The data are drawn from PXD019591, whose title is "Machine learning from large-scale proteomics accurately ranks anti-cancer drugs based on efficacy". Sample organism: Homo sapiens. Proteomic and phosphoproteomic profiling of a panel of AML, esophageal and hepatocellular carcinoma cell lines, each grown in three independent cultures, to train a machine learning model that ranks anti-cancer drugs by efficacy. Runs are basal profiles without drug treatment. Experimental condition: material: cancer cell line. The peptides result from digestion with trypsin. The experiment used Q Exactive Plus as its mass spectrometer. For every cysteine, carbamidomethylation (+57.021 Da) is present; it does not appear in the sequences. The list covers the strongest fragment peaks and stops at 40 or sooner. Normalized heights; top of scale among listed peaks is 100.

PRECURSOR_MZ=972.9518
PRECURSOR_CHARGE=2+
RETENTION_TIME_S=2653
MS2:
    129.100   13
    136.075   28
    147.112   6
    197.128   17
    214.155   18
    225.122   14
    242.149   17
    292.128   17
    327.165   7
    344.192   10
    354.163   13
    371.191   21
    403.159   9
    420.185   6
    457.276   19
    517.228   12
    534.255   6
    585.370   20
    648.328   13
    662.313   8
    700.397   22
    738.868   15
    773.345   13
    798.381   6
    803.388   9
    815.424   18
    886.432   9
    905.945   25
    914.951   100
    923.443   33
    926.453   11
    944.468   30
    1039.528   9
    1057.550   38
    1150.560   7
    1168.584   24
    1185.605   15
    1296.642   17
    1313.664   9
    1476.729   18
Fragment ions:
147.112: y1
798.381: y6
242.149: b2
371.191: b3
534.255: b4
662.313: b5
129.100: y1-18
344.192: y3-98
457.276: y4-98
585.370: y5-98
700.397: y6-98
815.424: y7-98
944.468: y8-98
1057.550: y9-98
1185.605: y10-98
1313.664: y11-98
1476.729: y12-98
738.868: y12-98^2
803.388: y13-98^2
225.122: b2-17
354.163: b3-17
517.228: b4-17
773.345: b6-17
886.432: b7-17
214.155: a2
292.128: internal-YQ
420.185: internal-YQQ
136.075: imm. Y
Possible sequences: {"QLEYQQLEDDKLS(ph)QK": 0.99}
Formula: C80H130N21O33P
Calculated monoisotopic mass: 1943.8878 Da
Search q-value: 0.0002
Protein match: Band 4.1-like protein 3 (EPB41L3, Q9Y2J2)
Protein positions: 76-90
Species: Homo sapiens